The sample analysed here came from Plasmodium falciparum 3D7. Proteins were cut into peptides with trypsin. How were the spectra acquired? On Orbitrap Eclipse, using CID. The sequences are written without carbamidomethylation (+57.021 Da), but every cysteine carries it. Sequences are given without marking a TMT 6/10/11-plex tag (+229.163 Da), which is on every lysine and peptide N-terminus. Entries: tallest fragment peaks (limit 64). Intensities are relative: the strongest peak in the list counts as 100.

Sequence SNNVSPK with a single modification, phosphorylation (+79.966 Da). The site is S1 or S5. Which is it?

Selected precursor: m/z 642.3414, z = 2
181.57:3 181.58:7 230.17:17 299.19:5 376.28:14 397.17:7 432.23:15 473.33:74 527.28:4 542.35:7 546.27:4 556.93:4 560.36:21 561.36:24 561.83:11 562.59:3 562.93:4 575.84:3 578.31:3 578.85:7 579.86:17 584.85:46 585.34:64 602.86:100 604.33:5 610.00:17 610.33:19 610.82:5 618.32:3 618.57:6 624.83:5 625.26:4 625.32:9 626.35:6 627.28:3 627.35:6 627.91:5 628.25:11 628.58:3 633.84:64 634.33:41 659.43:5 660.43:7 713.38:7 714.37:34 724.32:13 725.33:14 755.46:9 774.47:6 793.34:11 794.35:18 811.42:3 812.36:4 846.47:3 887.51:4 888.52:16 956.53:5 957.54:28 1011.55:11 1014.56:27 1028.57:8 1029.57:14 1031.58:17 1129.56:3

It is S1, and not S5, that fits b1 at 397.17, y3 at 560.36 and b4 at 724.32. The modification lies on S1, hence S(ph)NNVSPK.

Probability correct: 99%
Labelled peaks:
whole tag	230.17
y1	376.28
b1	397.17
y2	473.33
b3-H3PO4	527.28
y3-H2O	542.35
y3	560.36
b3	625.26
b4-H3PO4	626.35
y4	659.43
b5-H3PO4	713.38
b4	724.32
y5-H2O	755.46
b5-H2O	793.34
y6	887.51